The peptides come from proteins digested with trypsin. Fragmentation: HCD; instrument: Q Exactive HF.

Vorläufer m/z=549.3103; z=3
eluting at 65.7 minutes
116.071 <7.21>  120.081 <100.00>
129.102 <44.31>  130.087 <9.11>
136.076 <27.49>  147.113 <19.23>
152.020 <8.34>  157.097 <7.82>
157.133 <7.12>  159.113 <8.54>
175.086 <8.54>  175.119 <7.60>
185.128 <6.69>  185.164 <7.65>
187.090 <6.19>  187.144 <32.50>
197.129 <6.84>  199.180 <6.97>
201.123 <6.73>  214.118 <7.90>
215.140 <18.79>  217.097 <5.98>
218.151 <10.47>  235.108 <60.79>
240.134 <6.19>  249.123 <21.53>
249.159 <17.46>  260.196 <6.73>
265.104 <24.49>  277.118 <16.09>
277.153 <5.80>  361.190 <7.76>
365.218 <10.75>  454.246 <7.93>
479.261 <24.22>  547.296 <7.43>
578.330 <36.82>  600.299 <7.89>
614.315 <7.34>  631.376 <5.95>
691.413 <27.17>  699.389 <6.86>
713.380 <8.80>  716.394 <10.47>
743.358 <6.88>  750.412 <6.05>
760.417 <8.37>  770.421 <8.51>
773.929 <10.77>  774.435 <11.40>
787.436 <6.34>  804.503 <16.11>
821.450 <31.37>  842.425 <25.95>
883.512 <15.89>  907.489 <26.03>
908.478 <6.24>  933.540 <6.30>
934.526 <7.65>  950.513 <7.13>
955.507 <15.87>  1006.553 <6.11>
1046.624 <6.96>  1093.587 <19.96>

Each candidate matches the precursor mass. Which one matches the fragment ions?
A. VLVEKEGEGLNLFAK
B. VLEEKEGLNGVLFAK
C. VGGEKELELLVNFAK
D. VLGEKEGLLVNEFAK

VGGEKELELLVNFAK (C).

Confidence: confident, 99%
Marked peaks: 120.081 is F immonium, 129.102 is a2, 130.087 is y1-NH3, 147.113 is y1, 157.097 is b2, 201.123 is y2-NH3, 214.118 is b3, 218.151 is y2, 240.134 is y4++, 365.218 is y3, 479.261 is y4, 578.330 is y5, 600.299 is b6, 691.413 is y6, 713.380 is b7, 750.412 is b14++, 773.929 is y14++, 774.435 is y14++ M+1, 804.503 is y7, 842.425 is b8, 933.540 is y8, 955.507 is b9, 1046.624 is y9